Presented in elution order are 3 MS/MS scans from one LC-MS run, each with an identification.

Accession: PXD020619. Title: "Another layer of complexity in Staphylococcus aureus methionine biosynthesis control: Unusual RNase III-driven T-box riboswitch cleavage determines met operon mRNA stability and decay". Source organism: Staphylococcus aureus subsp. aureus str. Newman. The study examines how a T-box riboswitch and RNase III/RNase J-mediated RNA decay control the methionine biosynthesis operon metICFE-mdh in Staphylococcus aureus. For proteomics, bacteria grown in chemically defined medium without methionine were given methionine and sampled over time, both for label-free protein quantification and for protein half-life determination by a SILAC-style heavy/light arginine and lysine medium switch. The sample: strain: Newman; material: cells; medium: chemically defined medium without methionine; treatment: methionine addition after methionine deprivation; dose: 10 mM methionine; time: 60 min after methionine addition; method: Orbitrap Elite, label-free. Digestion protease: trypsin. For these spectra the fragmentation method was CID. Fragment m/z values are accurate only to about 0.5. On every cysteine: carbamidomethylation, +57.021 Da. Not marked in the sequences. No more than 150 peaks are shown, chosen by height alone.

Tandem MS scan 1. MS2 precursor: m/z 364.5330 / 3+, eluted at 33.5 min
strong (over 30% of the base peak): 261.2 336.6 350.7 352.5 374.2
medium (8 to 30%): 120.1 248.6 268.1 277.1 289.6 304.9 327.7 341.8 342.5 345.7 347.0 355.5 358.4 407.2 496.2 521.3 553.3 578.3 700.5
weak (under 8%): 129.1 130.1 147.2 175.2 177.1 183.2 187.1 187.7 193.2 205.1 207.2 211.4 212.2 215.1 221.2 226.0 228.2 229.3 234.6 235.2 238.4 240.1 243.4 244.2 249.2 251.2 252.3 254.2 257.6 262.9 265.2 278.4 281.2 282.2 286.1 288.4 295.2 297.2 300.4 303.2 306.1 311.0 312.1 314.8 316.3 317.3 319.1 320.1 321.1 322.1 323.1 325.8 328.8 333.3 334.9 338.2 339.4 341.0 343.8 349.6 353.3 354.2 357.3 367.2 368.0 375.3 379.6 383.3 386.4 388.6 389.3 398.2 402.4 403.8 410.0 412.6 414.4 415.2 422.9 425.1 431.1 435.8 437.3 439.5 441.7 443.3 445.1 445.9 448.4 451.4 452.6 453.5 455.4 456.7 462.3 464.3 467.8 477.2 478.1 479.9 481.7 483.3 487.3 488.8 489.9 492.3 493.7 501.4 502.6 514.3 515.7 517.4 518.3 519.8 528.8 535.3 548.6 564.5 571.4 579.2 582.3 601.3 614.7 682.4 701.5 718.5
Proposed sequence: ERVEGFLNK (near certain)
Elemental formula: C48H78N14O15 | Bond coverage: 5 of 8
Explained peaks:
m/z 374.2: y3
m/z 350.7: b6-H2O²⁺
m/z 261.2: y2
m/z 553.3: b5-H2O
m/z 248.6: b4-H2O²⁺
m/z 289.6: y5²⁺
m/z 578.3: y5
m/z 496.2: b4-H2O
m/z 120.1: imm F
m/z 521.3: y4
m/z 277.1: b5-H2O²⁺
m/z 268.1: b2-H2O
m/z 407.2: b7-H2O²⁺
m/z 514.3: b4
m/z 367.2: b3-H2O
m/z 130.1: y1-NH3
m/z 354.2: y6²⁺
m/z 375.3: y3 isotope
m/z 579.2: y5 isotope

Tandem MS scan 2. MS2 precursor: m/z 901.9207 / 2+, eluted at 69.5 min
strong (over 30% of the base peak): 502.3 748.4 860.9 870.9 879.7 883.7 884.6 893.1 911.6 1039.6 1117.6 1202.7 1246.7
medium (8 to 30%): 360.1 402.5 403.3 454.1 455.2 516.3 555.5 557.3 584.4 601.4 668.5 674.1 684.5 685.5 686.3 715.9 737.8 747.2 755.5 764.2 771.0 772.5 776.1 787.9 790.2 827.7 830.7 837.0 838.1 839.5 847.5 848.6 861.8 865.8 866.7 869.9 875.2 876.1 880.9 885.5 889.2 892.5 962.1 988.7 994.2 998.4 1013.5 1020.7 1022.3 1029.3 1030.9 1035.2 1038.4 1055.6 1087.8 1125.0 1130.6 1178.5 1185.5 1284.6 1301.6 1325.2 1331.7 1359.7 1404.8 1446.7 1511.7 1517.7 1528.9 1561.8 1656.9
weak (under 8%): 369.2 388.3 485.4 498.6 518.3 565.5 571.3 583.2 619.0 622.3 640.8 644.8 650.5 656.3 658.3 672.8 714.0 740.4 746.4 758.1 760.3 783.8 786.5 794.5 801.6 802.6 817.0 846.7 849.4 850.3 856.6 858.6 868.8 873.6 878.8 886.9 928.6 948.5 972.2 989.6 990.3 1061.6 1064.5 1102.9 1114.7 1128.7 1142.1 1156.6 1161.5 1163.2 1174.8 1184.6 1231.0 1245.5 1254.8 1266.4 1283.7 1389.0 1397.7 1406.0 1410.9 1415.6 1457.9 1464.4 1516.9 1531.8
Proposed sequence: QIDDEYQYM[Oxidation]VNLQK (near certain)
Elemental formula: C78H119N19O28S | Bond coverage: 10 of 13
Explained peaks:
m/z 893.1: precursor-H2O²⁺
m/z 1039.6: y8
m/z 1202.7: y9
m/z 748.4: y6
m/z 911.6: y7
m/z 502.3: y4
m/z 1038.4: b8-NH3
m/z 892.5: b7
m/z 584.4: b5-NH3
m/z 1301.6: b10
m/z 1561.8: y12
m/z 1511.7: b12-NH3
m/z 601.4: y5 or b5
m/z 1656.9: b13 or y13-H2O
m/z 1446.7: y11
m/z 1331.7: y10
m/z 1528.9: b12
m/z 1055.6: b8
m/z 1284.6: b10-NH3
m/z 388.3: y3
m/z 1283.7: b10-H2O
m/z 1415.6: b11
m/z 1184.6: b9-H2O
m/z 746.4: b6-H2O
m/z 583.2: b5-H2O
m/z 485.4: y4-NH3
m/z 1397.7: b11-H2O

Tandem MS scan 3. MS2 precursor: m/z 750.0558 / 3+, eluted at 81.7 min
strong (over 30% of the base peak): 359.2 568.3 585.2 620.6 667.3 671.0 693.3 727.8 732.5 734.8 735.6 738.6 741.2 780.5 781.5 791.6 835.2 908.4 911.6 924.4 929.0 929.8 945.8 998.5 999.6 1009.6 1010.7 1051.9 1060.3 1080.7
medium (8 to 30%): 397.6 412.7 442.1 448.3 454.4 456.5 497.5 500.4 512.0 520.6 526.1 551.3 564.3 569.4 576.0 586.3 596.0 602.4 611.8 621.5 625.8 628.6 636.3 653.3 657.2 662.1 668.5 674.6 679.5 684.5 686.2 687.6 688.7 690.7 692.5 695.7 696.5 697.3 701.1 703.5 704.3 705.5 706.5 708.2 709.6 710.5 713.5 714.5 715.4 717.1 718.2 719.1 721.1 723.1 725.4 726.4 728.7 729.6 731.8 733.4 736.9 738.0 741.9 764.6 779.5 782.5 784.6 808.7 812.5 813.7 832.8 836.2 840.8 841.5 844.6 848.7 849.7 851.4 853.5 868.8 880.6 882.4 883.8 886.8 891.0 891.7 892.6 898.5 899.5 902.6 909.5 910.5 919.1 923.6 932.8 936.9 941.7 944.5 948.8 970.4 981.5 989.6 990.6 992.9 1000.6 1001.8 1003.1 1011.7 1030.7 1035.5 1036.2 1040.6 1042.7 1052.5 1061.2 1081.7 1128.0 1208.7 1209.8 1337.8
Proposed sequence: SRDPEKVVEQATQLVNSGYK (near certain)
Elemental formula: C96H158N28O34 | Bond coverage: 15 of 19
Explained peaks:
m/z 1009.6: y9
m/z 667.3: y6
m/z 585.2: b10²⁺ or b5
m/z 780.5: y7
m/z 945.8: y17²⁺
m/z 908.4: y8
m/z 734.8: b13²⁺
m/z 1080.7: y10
m/z 568.3: y5
m/z 359.2: b3
m/z 1010.7: y9 isotope
m/z 911.6: b8
m/z 671.0: b12²⁺
m/z 620.6: b11²⁺
m/z 781.5: y7 isotope
m/z 1051.9: b19²⁺
m/z 791.6: b14²⁺
m/z 1081.7: y10 isotope
m/z 909.5: y8 isotope
m/z 1208.7: y11
m/z 941.7: b17²⁺
m/z 713.5: b6
m/z 719.1: y13²⁺
m/z 1337.8: y12
m/z 668.5: y6 isotope
m/z 812.5: b7
m/z 1040.6: b9
m/z 1003.1: y18²⁺
m/z 551.3: y5-NH3
m/z 454.4: y4
m/z 569.4: y5 isotope
m/z 1209.8: y11 isotope